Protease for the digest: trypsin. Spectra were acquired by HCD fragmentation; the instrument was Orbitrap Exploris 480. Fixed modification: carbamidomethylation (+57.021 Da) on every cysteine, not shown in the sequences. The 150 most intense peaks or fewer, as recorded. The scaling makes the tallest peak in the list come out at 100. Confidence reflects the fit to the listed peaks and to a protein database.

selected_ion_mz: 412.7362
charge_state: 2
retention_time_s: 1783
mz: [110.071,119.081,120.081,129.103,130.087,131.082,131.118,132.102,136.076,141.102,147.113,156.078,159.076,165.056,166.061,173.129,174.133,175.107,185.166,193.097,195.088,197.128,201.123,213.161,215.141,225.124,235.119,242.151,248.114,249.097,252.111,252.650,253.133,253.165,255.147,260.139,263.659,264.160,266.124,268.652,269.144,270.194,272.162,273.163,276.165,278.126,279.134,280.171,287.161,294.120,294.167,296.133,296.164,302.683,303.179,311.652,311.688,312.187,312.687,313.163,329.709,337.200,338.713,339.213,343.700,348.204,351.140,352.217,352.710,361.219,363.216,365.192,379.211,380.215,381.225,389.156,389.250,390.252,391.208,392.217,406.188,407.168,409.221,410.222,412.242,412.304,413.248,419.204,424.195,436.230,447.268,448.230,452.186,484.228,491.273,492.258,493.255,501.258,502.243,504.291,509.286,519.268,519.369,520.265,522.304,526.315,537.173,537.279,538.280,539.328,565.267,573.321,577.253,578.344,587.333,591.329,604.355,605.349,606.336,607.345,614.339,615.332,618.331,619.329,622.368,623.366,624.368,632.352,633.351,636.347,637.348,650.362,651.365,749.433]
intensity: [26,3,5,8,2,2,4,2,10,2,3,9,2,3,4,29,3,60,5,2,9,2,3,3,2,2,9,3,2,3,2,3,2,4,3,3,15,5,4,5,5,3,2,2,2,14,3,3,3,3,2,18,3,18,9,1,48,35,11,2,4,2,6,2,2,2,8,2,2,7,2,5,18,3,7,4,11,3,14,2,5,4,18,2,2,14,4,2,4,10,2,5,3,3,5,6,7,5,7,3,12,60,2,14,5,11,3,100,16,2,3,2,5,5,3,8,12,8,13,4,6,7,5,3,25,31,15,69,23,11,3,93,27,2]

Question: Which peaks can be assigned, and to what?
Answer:
175.107  y2 +VG
242.151  b2 +LQ
379.211  b3 +H
436.230  b4 +G
537.279  b5 +T
269.144  b5(2+)
650.362  b6 +I
749.433  b7 +V
225.124  b2-NH3
419.204  b4-NH3
519.268  b5-H2O
260.139  b5-H2O(2+)
632.352  b6-H2O
509.286  a5
622.368  a6
131.082  GT-CO internal
159.076  GT internal
185.166  IV-CO internal
195.088  HG internal
197.128  TI-H2O internal
213.161  IV internal
215.141  TI internal
266.124  QH internal
272.162  GTI internal
409.221  HGTI internal
424.195  QHGT internal
110.071  imm. H
380.215  b3 M+1
410.222  HGTI internal M+1
538.280  b5 M+1
633.351  b6-H2O M+1
651.365  b6 M+1

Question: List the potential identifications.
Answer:
  LQHGTIVG [95%]

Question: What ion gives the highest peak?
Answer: Peak m/z 537.279 -> b5: the first 5 residues (LQHGT), charge 1+.